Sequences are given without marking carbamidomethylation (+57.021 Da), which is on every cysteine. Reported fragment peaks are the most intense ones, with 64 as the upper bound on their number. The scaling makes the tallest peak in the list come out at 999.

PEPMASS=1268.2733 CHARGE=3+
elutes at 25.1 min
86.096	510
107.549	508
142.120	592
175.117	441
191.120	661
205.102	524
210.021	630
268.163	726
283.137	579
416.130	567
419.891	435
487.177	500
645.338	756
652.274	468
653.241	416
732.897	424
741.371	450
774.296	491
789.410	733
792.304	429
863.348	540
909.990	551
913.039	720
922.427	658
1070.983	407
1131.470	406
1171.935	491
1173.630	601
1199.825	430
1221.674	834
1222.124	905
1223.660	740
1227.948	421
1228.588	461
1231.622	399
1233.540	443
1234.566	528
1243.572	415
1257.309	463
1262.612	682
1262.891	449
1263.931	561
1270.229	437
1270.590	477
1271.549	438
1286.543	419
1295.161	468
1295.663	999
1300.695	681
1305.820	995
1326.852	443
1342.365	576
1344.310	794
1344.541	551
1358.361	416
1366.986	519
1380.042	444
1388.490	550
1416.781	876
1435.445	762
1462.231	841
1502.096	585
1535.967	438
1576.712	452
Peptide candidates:
- FGSSDSAGTAFDAFPDQVAIQLNDTHPALAIPELMR [weak]
Measured neutral mass: 3801.798 Da
Marked peaks: {"imm(L/I)": 86.10, "y(1)": 175.12, "y(5)": 645.34, "y(14) 2+": 789.41, "b(9)-H2O": 792.30, "b(10)-H2O": 863.35, "y(16) 2+": 909.99, "prec-NH3 3+": 1262.61, "y(23) 2+": 1295.16, "y(23) 2+ iso1": 1295.66}

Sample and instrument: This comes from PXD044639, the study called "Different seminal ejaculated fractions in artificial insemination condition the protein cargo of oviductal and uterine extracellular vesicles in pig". Sampled organism(s): Sus scrofa domesticus. The protease used was trypsin. Ions fragmented via CID.